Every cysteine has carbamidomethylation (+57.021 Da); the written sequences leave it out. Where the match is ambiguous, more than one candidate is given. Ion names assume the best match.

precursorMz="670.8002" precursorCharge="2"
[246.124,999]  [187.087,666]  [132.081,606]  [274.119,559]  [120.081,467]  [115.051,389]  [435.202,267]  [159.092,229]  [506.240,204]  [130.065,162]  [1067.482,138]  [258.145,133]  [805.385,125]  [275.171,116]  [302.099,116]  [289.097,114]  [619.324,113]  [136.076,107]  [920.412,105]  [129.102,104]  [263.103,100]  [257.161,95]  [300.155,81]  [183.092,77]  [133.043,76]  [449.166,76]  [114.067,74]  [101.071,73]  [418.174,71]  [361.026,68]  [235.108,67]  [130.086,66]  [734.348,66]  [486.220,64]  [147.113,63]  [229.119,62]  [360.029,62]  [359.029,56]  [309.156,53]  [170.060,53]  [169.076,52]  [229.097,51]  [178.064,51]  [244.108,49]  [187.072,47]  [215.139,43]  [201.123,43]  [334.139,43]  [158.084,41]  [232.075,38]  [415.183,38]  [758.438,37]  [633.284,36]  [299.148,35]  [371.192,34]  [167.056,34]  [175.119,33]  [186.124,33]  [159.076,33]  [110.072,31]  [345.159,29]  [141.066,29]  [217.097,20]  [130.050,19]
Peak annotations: y1 at 147.11, y2 at 275.17, y3 at 435.20, y4 at 506.24, y5 at 619.32, y6 at 734.35, y7 at 805.39, y8 at 920.41, y9 at 1067.48, b2 at 274.12, y1-18 at 129.10, y1-17 at 130.09, y2-18 at 257.16, y2-17 at 258.15, y3-17 at 418.17, a2 at 246.12, int DA-28 at 159.08, int DA at 187.07, int DL-28 at 201.12, int DL at 229.12, int AC at 232.08, int FD-28 at 235.11, int FD at 263.10, int CQ at 289.10, int ADL at 300.16, int DAD at 302.10, int FDA at 334.14, int LAC at 345.16, int ADLA at 371.19, int DADL at 415.18, int FDAD at 449.17, imm Q at 101.07, imm F at 120.08, imm C(cam) at 133.04, imm W at 159.09
Likeliest peptide: SWFDADLACQK, probability 99%
Chemical formula: C59H85N15O19S
Mass error: -0.6 ppm
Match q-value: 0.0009
Taxon: Rattus norvegicus
Measured neutral mass: 1339.586 Da
Residues the ladder does not order: S1-W2

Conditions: Species: Rattus norvegicus. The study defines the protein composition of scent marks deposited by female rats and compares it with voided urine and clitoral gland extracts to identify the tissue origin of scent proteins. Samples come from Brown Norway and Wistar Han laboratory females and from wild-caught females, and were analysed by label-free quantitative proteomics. The sample: method: nanoLC-MS/MS, data-dependent acquisition, label-free. Peptides were produced with trypsin as the protease.